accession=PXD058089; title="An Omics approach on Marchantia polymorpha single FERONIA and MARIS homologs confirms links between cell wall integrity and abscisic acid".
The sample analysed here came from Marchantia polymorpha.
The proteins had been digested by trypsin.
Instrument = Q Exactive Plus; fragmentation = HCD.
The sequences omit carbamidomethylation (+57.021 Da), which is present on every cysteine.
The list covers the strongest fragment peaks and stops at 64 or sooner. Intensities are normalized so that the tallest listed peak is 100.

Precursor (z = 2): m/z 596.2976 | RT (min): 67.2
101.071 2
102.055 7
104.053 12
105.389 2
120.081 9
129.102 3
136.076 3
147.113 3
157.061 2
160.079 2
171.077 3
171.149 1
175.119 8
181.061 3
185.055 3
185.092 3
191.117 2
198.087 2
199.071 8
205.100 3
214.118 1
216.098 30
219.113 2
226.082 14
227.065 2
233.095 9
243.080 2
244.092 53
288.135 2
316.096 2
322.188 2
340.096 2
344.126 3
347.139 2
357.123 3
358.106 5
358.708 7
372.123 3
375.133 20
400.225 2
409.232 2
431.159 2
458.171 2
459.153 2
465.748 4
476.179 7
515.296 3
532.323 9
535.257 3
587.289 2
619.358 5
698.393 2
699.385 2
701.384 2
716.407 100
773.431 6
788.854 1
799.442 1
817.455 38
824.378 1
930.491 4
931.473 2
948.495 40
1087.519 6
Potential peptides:
- NEMTPSPLFR, 99%
Modified residues: none
Elemental formula: C52H82N14O16S
Calculated mass: 1190.5754 Da
Intensity explained: 84%
Bond coverage: 7 of 9
Precursor neutral mass: 1190.581 Da
Residues whose order the peaks leave open: N1-E2, P7-L8
Assignments: 102.055 is imm E, 104.053 is imm M, 120.081 is imm F, 175.119 is y1, 185.092 is internal-PS, 205.100 is internal-MT-28, 216.098 is a2, 226.082 is b2-18, 227.065 is b2-17, 233.095 is internal-MT, 244.092 is b2, 322.188 is y2, 347.139 is a3, 357.123 is b3-18, 358.106 is b3-17, 358.708 is y6^2, 375.133 is b3, 400.225 is y7-18^2, 409.232 is y7^2, 458.171 is b4-18, 459.153 is b4-17, 465.748 is y8-18^2, 476.179 is b4, 515.296 is y4-17, 532.323 is y4, 587.289 is precursor-18^2, 619.358 is y5, 698.393 is y6-18, 699.385 is y6-17, 716.407 is y6, 799.442 is y7-18, 817.455 is y7, 930.491 is y8-18, 931.473 is y8-17, 948.495 is y8